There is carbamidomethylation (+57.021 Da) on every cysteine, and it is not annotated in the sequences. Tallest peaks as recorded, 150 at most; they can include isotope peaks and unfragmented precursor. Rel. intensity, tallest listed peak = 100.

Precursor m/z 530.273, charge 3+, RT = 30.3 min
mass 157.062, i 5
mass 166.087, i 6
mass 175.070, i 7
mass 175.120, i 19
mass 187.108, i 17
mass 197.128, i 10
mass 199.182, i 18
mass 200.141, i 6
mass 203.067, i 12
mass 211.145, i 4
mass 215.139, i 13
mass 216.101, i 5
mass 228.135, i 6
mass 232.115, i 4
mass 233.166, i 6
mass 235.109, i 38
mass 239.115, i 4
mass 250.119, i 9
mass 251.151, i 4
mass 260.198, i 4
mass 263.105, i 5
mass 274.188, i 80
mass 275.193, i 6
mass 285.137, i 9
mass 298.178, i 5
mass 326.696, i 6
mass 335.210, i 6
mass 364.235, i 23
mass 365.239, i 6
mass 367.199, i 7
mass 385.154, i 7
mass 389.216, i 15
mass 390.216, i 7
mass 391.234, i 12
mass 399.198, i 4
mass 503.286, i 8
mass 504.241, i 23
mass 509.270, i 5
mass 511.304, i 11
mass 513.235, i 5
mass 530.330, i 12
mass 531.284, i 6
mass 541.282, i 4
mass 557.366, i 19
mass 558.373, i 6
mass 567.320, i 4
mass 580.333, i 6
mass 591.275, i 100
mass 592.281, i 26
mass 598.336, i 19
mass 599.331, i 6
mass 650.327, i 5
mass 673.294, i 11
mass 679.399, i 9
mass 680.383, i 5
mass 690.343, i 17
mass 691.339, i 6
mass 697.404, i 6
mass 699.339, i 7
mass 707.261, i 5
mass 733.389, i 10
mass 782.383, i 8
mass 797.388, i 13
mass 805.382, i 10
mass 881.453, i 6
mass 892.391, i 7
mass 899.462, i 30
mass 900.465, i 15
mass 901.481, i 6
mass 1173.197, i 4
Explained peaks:
175.12: y_1 +R
274.19: y_2 +V
389.22: y_3 +D
504.24: y_4 +D
591.28: y_5 +S
690.34: y_6 +V
364.24: b_3 +LLH
511.30: b_4 +F
598.34: b_5 +S
697.40: b_6 +V
899.46: b_8 +SD
679.40: b_6-H2O
881.45: b_8-H2O
199.18: a_2
175.07: int(SD-CO)
187.11: int(SV)
203.07: int(SD)
235.11: int(FS)
251.15: int(LH)
285.14: int(HF)
275.19: y_2 isotope
365.24: b_3 isotope
390.22: y_3 isotope
592.28: y_5 isotope
691.34: y_6 isotope
900.47: b_8 isotope
First choice: LLHFSVSDVSDDVR
Chance of being right: 99%
Not ruled out: none in contention
Modified residues: none
Chemical formula: C69H109N19O24
Intensity explained: 64%
Bonds covered: 10 of 13
Observed mass: 1587.797 Da

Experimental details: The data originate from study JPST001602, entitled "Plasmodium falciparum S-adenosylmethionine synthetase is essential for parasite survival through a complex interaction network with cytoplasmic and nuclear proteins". Conditions of this sample: organism: Plasmodium falciparum; strain: NF54; extract: streptavidin pull-down of biotinylated proteins; method: nanoLC-MS/MS Orbitrap Exploris 480 DDA positive mode. Digestion was done with trypsin. Peptide fragmentation: HCD.